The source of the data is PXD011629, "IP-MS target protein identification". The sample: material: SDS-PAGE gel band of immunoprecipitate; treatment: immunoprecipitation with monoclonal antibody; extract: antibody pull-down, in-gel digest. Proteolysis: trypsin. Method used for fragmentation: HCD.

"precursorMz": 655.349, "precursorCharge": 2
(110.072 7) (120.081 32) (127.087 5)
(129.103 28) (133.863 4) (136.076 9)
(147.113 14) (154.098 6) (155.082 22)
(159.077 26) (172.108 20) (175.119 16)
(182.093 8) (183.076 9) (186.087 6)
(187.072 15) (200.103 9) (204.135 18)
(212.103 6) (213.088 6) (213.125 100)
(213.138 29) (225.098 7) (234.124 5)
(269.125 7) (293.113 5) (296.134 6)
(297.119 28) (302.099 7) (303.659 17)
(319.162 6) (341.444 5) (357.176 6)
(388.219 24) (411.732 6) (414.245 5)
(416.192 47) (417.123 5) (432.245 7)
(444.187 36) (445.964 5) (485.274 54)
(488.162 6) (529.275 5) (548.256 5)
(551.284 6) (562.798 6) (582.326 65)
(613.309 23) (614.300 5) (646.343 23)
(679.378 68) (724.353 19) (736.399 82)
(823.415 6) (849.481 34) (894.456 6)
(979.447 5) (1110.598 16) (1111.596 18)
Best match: QAGGFLGPPPPSGK
Estimated confidence: confident
Modifications: none
Theoretical neutral mass: 1308.6826 Da
Matched intensity: 60%
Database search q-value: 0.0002
Protein match: Calcium load-activated calcium channel (TMCO1, Q9UM00)
Protein positions: 224-237
Order not fixed by the main ion series: Q1-A2, G3-F5, P11-S12
Interpreted peaks:
- 120.081: F immonium
- 127.087: internal GP-CO
- 129.103: y1-H2O+
- 147.113: y1+
- 155.082: internal GP
- 172.108: a2+
- 182.093: b2-H2O+
- 183.076: b2-NH3+
- 186.087: internal AGG
- 200.103: b2+
- 204.135: y2+
- 296.134: b4-H2O+
- 297.119: b4-NH3+
- 388.219: y4+
- 444.187: b5-NH3+
- 485.274: y5+
- 582.326: y6+
- 613.309: b7-H2O+
- 614.300: b7-NH3+
- 646.343: p-H2O++
- 679.378: y7+
- 736.399: y8+
- 849.481: y9+
- 1110.598: y12+
- 1111.596: y12+ isotope
Probably co-isolated: DADDAVYELDGK (2+, m/z 655.79): b2+ 187.072, b3+ 302.099, y3+ 319.162, b4+ 417.123, y4+ 432.245, b5+ 488.162, y6+ 724.353, y7+ 823.415, y8+ 894.456